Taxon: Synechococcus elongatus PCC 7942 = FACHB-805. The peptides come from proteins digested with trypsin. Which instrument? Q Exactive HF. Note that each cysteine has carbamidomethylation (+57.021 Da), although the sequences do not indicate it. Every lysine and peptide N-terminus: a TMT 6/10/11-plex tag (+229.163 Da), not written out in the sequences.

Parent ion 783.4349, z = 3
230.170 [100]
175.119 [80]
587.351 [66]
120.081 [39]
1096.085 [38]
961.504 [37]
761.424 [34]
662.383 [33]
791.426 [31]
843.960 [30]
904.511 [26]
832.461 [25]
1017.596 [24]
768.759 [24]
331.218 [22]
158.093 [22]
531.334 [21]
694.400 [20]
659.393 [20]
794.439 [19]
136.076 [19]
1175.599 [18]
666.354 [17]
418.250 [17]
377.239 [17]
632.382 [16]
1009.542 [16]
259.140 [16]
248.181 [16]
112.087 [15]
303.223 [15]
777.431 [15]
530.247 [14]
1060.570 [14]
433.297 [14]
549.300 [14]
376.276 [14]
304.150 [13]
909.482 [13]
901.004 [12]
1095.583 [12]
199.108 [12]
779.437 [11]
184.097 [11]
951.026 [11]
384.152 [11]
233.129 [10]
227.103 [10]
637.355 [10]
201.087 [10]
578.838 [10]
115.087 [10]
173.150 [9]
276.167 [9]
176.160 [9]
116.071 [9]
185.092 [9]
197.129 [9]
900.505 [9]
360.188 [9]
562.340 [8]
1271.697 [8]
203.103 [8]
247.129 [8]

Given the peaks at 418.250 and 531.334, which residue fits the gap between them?
Difference 113.084, in line with leucine or isoleucine (L/I) (residue mass 113.084).

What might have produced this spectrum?
TSLTEAEVDRLIELTATTR (99%)

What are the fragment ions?
cleaved tag at 230.17; y1 at 175.12; y10^2 at 587.35; b7 at 961.50; b5 at 761.42; y6 at 662.38; y7 at 791.43; b13^2 at 843.96; y8 at 904.51; b6 at 832.46; y9 at 1017.60; b1 at 331.22; y1-NH3 at 158.09; b3 at 531.33; y12^2 at 694.40; y14^2 at 794.44; b9 at 1175.60; b10^2 at 666.35; b2 at 418.25; b4 at 632.38; y18^2 at 1009.54; y2-NH3 at 259.14; imm. R-NH3 at 112.09; a1 at 303.22; parent-H2O^3 at 777.43; b8 at 1060.57; y5 at 549.30; y16^2 at 909.48; b14^2+i at 901.00; b12^2 at 779.44; b15^2 at 951.03; EA internal at 201.09; y10-NH3^2 at 578.84; y2 at 276.17; TT-H2O internal at 185.09; b14^2 at 900.51; y3-NH3 at 360.19; y11-NH3 at 1271.70; TT internal at 203.10

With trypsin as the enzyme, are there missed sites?
Cleavage did not occur after R10; the total is 1.

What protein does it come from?
Nitroreductase (Synpcc7942_1659, Q31MN0), residues 88 to 106.

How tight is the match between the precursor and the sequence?
From the calculated m/z, 783.4339, an error of +1.3 ppm follows.